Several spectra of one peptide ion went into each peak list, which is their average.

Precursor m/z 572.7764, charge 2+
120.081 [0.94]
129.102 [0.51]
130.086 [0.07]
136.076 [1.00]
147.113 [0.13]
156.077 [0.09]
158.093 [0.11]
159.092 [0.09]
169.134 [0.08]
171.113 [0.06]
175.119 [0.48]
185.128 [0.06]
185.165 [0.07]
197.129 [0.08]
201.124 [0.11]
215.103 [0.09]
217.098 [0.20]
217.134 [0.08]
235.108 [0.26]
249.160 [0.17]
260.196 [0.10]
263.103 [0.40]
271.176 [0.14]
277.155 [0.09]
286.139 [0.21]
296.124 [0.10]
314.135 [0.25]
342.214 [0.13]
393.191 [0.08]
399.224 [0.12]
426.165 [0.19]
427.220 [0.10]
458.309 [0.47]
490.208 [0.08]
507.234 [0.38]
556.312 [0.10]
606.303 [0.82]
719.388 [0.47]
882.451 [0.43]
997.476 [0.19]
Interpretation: FDYLVNSMR (99%)
Mods: none; Chemical formula: C51H77N13O15S; Theoretical neutral mass: 1143.5383 Da; Protein's organism: Escherichia coli; Order not shown by the fragments: S7-M8
Assigned peaks:
Y immonium 136.076
F immonium 120.081
y5 606.303
y1 175.119
y6 719.388
y7 882.451
b2 263.103
y4 507.234
a2 235.108
b3 426.165
y8 997.476
int YL-CO 249.160
y1-NH3 158.093
int YL 277.155
y3 393.191
y4-NH3 490.208

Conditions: The sample originates from Escherichia coli. Fragmentation was carried out by HCD.